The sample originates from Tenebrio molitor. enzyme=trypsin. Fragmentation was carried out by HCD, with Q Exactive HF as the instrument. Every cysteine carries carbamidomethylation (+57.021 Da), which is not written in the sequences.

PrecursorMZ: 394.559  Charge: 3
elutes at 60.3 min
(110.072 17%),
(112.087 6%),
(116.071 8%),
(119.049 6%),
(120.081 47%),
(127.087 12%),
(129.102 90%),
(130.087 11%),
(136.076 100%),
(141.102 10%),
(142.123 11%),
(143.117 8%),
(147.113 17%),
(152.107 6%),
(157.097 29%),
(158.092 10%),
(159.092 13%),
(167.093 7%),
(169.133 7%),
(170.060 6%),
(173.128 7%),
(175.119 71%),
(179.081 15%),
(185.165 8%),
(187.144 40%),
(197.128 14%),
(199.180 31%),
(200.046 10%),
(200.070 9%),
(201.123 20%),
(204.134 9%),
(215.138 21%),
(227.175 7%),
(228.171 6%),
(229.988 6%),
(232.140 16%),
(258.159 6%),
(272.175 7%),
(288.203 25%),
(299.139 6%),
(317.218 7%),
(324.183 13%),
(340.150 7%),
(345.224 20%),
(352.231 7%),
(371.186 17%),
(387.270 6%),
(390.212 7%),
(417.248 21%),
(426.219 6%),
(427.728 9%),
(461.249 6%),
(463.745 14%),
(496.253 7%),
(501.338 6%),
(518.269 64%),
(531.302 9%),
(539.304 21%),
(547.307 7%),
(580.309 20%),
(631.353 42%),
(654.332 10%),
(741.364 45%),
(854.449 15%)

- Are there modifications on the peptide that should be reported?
  Modifications to report: none.

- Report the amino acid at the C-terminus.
  R, that is, arginine.

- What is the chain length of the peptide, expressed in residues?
  It has 11 residues.

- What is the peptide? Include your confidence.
  LTLLSDGHLGR (confidence 0.99)

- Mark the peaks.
  175.12,y1+
232.14,y2+
345.22,y3+
539.30,y5+
654.33,y6+
741.36,y7+
371.19,y7++
854.45,y8+
427.73,y8++
215.14,b2+
158.09,y1-NH3+
197.13,b2-H2O+
187.14,a2+
110.07,imm(H)
112.09,imm(R-NH3)

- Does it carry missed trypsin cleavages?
  No missed sites.